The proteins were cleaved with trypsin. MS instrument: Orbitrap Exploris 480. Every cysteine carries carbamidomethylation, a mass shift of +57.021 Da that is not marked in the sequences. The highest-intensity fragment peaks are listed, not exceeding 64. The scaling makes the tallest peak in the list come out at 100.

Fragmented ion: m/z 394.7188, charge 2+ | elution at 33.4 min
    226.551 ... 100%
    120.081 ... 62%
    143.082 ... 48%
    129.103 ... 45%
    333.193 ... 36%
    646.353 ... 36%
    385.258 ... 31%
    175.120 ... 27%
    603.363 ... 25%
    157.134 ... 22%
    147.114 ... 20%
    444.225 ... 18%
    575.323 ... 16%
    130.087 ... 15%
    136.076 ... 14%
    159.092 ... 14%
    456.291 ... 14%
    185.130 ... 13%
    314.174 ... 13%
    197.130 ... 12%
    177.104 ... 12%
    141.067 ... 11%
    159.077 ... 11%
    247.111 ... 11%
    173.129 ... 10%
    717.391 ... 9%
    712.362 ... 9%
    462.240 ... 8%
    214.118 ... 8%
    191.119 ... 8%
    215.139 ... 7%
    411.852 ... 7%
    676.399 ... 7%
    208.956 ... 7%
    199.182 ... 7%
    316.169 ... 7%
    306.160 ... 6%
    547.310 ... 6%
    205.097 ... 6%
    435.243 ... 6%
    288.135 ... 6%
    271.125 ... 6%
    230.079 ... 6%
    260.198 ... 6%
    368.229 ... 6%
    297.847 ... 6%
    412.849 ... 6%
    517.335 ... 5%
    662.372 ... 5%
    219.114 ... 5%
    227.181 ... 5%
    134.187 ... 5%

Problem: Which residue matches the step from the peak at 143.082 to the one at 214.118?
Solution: The residue mass of alanine (A) is 71.037, which matches the gap of 71.036.

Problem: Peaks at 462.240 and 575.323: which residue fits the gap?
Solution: The separation is 113.083, consistent with leucine or isoleucine (L/I) at residue mass 113.084.

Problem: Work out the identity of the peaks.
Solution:
m/z 129.103: y1-18
m/z 130.087: y1-17
m/z 143.082: b2
m/z 147.114: y1
m/z 159.092: W immonium
m/z 214.118: b3
m/z 314.174: int. ALE
m/z 316.169: y2-17
m/z 333.193: y2
m/z 444.225: y3-18
m/z 462.240: y3
m/z 575.323: y4
m/z 646.353: y5
m/z 717.391: y6

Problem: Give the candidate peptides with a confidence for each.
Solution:
1. AAALEWK - 99%

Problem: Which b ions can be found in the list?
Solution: b2 and b3.

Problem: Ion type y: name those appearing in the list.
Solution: y1, y2, y3, y4, y5 and y6.

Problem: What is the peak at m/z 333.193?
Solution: m/z 333.193 is labelled y2, which refers to the last 2 residues (WK), charge 1+.